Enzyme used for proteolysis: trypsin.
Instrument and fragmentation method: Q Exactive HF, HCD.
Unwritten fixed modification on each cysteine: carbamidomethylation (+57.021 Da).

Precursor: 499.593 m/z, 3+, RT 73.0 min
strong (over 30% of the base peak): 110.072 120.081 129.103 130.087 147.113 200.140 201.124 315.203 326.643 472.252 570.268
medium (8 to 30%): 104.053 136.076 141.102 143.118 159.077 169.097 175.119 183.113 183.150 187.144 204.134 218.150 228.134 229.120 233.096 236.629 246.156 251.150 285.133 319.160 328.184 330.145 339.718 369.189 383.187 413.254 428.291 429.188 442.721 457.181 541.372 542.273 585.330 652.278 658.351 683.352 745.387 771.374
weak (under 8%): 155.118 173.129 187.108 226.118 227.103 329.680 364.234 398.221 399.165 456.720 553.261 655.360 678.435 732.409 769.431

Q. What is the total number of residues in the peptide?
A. 12 amino acid residues.

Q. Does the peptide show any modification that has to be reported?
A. No.

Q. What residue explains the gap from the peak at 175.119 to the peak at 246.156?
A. The spacing of 71.037 matches alanine (A), whose residue mass is 71.037.

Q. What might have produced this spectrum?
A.
1. DQRHDLFLPEAR: very strong, 99%

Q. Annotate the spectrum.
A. y1 175.119 | y2 246.156 | y4 472.252 | y4²⁺ 236.629 | y5 585.330 | y6 732.409 | b5 652.278 | b5²⁺ 326.643 | b6²⁺ 383.187 | b7²⁺ 456.720 | immonium H 110.072 | immonium F 120.081
Probable second peptide in the scan: GDFHLLPAK (2+), giving y1 147.113 | y2 218.150 | y3 315.203 | b4 457.181 | y5 541.372 | b5 570.268 | y6 678.435 | b6 683.352